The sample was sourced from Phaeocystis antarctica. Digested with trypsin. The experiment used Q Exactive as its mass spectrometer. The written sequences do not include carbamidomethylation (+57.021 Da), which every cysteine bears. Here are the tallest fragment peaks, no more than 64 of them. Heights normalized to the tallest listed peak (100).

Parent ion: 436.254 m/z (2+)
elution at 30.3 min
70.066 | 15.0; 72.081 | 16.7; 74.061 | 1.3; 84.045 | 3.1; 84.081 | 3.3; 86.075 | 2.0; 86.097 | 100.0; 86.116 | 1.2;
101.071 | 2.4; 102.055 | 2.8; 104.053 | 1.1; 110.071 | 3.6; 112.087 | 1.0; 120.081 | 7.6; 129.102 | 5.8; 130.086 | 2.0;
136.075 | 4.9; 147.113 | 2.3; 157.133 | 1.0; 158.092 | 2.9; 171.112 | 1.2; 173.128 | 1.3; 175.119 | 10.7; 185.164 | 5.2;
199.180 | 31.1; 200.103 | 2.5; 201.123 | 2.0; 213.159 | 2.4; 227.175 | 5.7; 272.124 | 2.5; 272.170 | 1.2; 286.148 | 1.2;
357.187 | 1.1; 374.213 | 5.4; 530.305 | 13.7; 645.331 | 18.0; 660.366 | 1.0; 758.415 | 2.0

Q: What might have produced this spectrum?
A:
1. LLDGVAQR: 0.99

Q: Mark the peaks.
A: Imm-V 72.08, Imm-Q-NH3 84.05, Imm-L/I 86.10, Imm-Q 101.07, Imm-R-NH3 112.09, y1-NH3 158.09, internal VA 171.11, y1 175.12, a2 199.18, internal AQ 200.10, b2 227.18, internal DGV 272.12, y2-NH3 286.15, y3-NH3 357.19, y3 374.21, y5 530.31, y6 645.33, y7 758.42

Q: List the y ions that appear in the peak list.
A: y1, y3, y5, y6 and y7.